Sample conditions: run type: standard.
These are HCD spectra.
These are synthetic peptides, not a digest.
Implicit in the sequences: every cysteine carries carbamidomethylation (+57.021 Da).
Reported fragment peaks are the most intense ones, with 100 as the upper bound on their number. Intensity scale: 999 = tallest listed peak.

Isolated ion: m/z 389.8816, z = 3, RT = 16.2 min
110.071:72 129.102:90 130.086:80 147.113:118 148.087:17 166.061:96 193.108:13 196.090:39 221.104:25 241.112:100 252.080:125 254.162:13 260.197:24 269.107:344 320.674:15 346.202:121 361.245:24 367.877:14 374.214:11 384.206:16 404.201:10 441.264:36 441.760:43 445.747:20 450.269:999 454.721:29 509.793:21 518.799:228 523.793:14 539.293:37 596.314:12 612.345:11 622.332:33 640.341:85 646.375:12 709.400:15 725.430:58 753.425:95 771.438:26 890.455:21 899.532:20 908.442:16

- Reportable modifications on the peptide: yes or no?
  No modification to report.

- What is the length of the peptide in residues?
  Residue count: 10.

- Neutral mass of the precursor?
  Subtract 1.00728 from the m/z and multiply the result by 3: 1166.623 Da.

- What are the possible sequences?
  MHPRVGETLK (confident)

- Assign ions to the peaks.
  Imm-H = 110.071, y1-H2O = 129.102, y1-NH3 = 130.086, y1 = 147.113, a2 = 241.112, internal PR = 254.162, y2 = 260.197, b2 = 269.107, y9^3 = 346.202, y3 = 361.245, p-NH3^3 = 384.206, b7^2 = 404.201, y8-H2O^2 = 441.264, y8-NH3^2 = 441.760, y8^2 = 450.269, b8^2 = 454.721, y9-H2O^2 = 509.793, y9^2 = 518.799, internal PRVGE = 539.293, internal PRVGET = 640.341, y6 = 646.375, y8 = 899.532, b8 = 908.442